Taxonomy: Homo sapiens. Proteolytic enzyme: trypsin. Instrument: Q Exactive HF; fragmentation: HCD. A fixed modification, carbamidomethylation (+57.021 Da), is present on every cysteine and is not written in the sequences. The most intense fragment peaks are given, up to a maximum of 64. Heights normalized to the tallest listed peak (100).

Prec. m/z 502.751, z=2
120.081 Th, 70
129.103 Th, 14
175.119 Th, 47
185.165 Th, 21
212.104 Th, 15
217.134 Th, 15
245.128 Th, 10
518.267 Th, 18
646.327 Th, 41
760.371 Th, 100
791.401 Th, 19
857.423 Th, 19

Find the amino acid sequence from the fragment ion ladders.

Charge 2+ and m/z 502.751 put the neutral mass of the precursor at 1003.487 Da.

y series, C-terminal residue first, counted from water plus a proton (19.018):
y1 175.119: +156.101 = R
y 518.267: +343.148 = a gap of unknown composition
y 646.327: +128.060 = Q
y 760.371: +114.044 = N
y 857.423: +97.052 = P
Gap between the last y ion and the whole peptide (MH+): 147.07 = F

So far the sequence reads FPNQ{343.148}R, with masses in place of the unread parts.

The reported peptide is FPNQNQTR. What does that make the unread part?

343.148: NQT, 343.149 by calculation
Calculated mass 1003.484 Da; observed 1003.487 Da.

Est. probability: 99%
Ions assigned: 760.371 y6; 120.081 imm(F); 175.119 y1; 646.327 y5; 857.423 y7; 518.267 y4; 212.104 int. PN; 217.134 a2; 245.128 b2